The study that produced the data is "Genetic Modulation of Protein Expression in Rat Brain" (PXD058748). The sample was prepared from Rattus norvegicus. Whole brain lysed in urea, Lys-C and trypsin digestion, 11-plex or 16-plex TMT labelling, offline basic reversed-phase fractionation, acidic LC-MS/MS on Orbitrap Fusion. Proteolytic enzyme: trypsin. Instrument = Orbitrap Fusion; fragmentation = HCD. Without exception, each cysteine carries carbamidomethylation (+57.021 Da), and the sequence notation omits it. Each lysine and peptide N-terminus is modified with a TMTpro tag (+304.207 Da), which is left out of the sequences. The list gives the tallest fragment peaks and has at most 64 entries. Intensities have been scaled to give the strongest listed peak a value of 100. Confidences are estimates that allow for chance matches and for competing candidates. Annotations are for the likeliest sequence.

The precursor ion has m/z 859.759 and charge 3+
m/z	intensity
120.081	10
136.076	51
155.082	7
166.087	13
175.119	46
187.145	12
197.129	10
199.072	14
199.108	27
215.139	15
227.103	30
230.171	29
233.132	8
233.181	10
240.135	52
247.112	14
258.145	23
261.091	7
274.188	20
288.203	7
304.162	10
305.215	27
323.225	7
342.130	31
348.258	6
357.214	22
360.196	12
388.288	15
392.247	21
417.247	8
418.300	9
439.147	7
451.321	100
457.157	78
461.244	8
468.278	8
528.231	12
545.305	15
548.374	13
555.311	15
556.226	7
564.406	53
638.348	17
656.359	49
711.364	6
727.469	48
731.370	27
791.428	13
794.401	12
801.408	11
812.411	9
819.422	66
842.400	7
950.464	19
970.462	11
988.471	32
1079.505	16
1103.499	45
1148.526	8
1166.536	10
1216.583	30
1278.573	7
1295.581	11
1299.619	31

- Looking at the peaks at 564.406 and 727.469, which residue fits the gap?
  The gap amounts to 163.063; the matching residue is tyrosine (Y) at residue mass 163.063.

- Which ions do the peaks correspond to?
  451.321	y1
564.406	y2
727.469	y3
392.247	b1
555.311	b2
656.359	b3
819.422	b4
950.464	b5
1079.505	b6
1166.536	b7
1295.581	b8
638.348	b3-H2O
801.408	b4-H2O
1148.526	b7-H2O
791.428	a4
342.130	internal-PED
457.157	internal-PEDD
556.226	internal-PEDDV
136.076	Imm-Y
305.215	intact tag

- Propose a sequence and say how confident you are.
  SYTYMESEPEDDVYLK - 99%

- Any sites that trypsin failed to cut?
  No missed cleavages.

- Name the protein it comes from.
  Large ribosomal subunit protein uL1m (Mrpl1, D3ZFE9), residues 103 to 118.

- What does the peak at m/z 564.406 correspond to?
  Peak at m/z 564.406, assigned y2: the last 2 residues (LK), charge 1+.

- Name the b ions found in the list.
  b1, b2, b3, b4, b5, b6, b7 and b8.